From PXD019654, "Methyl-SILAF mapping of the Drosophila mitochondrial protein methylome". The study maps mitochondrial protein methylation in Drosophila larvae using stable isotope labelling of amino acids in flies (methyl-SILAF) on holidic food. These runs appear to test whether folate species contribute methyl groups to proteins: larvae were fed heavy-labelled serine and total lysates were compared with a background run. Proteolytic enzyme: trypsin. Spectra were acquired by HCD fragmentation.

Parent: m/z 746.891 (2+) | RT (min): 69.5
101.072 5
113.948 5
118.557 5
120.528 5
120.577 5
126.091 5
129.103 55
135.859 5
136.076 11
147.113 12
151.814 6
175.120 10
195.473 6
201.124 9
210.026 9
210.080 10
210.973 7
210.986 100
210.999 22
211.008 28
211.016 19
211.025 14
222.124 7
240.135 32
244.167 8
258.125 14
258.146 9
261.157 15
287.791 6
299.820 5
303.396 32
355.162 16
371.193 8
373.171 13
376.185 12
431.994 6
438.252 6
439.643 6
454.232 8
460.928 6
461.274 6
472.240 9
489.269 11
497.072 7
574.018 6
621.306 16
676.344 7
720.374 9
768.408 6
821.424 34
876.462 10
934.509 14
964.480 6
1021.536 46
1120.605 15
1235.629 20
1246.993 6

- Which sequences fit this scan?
  #1 EKDVSITVC(cam)SQVK, probability 99%

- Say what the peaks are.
  Imm-Q (101.072), y1-H2O (129.103), y1 (147.113), b2-H2O (240.135), b2 (258.146), b3-H2O (355.162), b3 (373.171), b4-H2O (454.232), y4 (461.274), b4 (472.240), y5 (621.306), y6 (720.374), y7 (821.424), y8 (934.509), y9 (1021.536), y10 (1120.605), y11 (1235.629)

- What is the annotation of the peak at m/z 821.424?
  The ion observed at m/z 821.424 is y7. It represents the last 7 residues (TVCSQVK), charge 1+.

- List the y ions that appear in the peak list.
  y1, y4, y5, y6, y7, y8, y9, y10 and y11.